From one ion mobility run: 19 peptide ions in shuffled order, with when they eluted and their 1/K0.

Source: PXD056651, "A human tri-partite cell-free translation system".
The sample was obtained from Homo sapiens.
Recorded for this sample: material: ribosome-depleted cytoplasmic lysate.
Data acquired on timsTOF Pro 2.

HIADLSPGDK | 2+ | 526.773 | 21.4 min | 0.824
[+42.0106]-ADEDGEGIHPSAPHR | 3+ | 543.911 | 27.1 min | 0.779
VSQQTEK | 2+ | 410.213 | 3.0 min | 0.733
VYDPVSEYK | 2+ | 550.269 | 42.8 min | 0.896
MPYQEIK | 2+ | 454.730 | 31.5 min | 0.793
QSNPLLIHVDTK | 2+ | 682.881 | 53.0 min | 0.967
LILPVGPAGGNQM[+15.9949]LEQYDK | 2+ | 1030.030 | 80.3 min | 1.169
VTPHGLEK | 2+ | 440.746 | 12.0 min | 0.784
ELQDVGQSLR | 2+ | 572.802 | 40.0 min | 0.863
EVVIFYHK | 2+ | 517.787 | 46.6 min | 0.865
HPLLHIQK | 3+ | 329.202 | 19.8 min | 0.707
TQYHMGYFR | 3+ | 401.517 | 36.9 min | 0.762
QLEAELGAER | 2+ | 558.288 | 36.8 min | 0.856
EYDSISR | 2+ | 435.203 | 18.0 min | 0.767
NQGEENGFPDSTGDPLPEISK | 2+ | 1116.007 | 71.8 min | 1.184
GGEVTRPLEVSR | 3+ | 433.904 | 28.3 min | 0.724
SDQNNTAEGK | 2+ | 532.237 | 1.8 min | 0.814
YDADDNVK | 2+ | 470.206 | 12.6 min | 0.817
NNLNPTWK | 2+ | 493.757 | 33.9 min | 0.811